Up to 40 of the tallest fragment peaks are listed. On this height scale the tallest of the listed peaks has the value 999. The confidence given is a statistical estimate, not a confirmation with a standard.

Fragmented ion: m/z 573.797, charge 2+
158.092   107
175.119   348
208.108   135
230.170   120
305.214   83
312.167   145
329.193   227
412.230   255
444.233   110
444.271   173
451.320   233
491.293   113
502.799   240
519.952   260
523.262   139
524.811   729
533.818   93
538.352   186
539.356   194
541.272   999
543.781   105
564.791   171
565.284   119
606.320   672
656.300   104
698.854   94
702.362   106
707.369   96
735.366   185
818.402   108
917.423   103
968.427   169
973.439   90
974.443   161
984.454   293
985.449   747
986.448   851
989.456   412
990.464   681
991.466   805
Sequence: (+304.21)-WDET(-18.01)PGR
Probability correct: 90%
Formula: C45[13C]7H76N12[15N]2O15 | Explained intensity: 35% | Cleavages seen: 5 of 6 | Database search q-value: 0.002 | Source protein: Splicing factor 3B subunit 1 (SF3B1, O75533) | Order not fixed by the main ion series: P5-G6
Peaks accounted for: 541.272 (y5) | 606.320 (b2) | 175.119 (y1) | 412.230 (y4) | 329.193 (y3) | 735.366 (b3) | 564.791 (p-H2O²⁺) | 312.167 (y3-NH3) | 523.262 (y5-H2O) | 565.284 (p-NH3²⁺) | 491.293 (b1) | 818.402 (b4) | 158.092 (y1-NH3) | 656.300 (y6) | 707.369 (a3) | 305.214 (cleaved tag)

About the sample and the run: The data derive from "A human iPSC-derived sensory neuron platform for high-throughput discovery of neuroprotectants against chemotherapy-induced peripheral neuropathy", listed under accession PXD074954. Species of origin: Homo sapiens. The sample: run type: fraction series; extract: Fe-NTA phosphopeptide enrichment; fraction: 21. For digestion, trypsin was used. Instrument and fragmentation method: Orbitrap Ascend, HCD.